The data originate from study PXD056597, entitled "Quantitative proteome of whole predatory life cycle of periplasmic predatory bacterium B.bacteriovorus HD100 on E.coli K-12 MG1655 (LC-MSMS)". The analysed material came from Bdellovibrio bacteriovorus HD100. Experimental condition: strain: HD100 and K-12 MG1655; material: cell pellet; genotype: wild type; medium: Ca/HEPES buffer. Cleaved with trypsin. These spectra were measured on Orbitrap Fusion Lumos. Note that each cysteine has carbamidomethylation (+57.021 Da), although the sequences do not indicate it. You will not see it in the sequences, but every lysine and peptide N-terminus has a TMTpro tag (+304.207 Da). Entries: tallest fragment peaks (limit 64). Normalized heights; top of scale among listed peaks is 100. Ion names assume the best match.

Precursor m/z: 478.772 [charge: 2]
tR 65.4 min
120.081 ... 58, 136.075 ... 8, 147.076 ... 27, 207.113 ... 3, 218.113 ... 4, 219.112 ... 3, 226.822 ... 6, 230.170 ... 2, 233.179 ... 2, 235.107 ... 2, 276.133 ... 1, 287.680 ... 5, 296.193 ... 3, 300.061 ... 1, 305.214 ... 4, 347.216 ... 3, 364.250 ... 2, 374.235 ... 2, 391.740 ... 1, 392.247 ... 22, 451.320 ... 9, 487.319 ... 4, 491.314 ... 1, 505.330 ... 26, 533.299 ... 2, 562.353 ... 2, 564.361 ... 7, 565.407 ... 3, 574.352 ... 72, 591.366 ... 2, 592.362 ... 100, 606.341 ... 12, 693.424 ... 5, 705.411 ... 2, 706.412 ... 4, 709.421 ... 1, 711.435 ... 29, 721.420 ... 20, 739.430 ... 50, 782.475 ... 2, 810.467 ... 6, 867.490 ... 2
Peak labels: 120.081 -> immonium F | 147.076 -> y2 | 207.113 -> internal SF-28 | 218.113 -> y3 | 219.112 -> internal FA | 235.107 -> internal SF | 276.133 -> internal FAG | 305.214 -> whole tag | 364.250 -> a1 | 392.247 -> b1 | 487.319 -> b2-18 | 505.330 -> b2 | 564.361 -> a3 | 574.352 -> b3-18 | 592.362 -> b3 | 711.435 -> a4 | 721.420 -> b4-18 | 739.430 -> b4 | 782.475 -> a5 | 810.467 -> b5 | 867.490 -> b6
Candidate: SLSFAGA
Chance of being right: 0.99
PTMs: only the fixed ones; Intensity explained: 86%; Species: Bdellovibrio bacteriovorus